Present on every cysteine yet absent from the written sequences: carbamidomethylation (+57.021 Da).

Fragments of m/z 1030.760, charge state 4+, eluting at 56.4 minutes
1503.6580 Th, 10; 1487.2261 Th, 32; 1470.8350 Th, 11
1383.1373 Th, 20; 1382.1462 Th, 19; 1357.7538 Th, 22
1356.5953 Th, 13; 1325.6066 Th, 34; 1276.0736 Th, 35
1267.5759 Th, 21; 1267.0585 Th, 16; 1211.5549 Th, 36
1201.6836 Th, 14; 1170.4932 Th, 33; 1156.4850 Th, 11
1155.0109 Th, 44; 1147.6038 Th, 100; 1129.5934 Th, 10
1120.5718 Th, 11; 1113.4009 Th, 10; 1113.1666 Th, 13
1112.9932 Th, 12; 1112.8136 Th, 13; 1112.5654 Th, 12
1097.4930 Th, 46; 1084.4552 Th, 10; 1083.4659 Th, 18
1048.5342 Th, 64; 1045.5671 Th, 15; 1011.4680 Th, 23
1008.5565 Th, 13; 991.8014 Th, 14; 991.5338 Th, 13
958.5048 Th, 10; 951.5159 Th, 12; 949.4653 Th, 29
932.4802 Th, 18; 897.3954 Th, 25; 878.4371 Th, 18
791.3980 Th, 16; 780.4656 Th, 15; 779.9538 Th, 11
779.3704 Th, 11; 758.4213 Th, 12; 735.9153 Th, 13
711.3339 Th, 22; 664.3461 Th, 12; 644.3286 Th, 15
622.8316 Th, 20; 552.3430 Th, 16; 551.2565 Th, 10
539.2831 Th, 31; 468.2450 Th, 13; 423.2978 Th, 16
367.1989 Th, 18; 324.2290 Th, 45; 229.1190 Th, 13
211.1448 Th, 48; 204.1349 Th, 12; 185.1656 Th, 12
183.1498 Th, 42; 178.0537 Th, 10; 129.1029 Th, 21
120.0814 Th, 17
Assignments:
120.08,immonium F
129.10,y1-H2O
183.15,internal-PI-CO
204.13,y2
211.14,internal-PI
229.12,internal-VE
324.23,internal-PIL
367.20,y3
423.30,internal-VPIL
468.25,y4
539.28,y5
552.34,internal-PILVE
622.83,b12++
644.33,b6
711.33,y7
735.92,b14++
791.40,b7
897.40,y9
949.47,b9
991.80,y29+++
1011.47,y20++
1048.53,b10
1083.47,y11
1097.49,y22++
1129.59,b11-H2O
1147.60,b11
1155.01,y23++
1170.49,y12
1211.55,y24++
1267.06,y25-H2O++
1276.07,y25++
1325.61,y26++
1356.60,y14
1357.75,b13
1382.15,y27++
1470.84,b14
1487.23,y29++
1503.66,y15
Shortlist:
1. SKGEELFTGVVPILVELDGDVN(-17.03)GHKFSVSGEGEGDATYGK (more likely than not, 70%)
2. anything else (less likely, 30%)
Precursor neutral mass: 4119.011 Da

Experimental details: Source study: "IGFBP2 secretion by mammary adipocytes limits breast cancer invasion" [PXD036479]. The specimen is from Homo sapiens. Experimental condition: material: conditioned medium; extract: GFP-trap immunoprecipitation after DTBP cross-linking. Protease for the digest: trypsin. For these measurements the instrument was Q Exactive HF and fragmentation was done by HCD.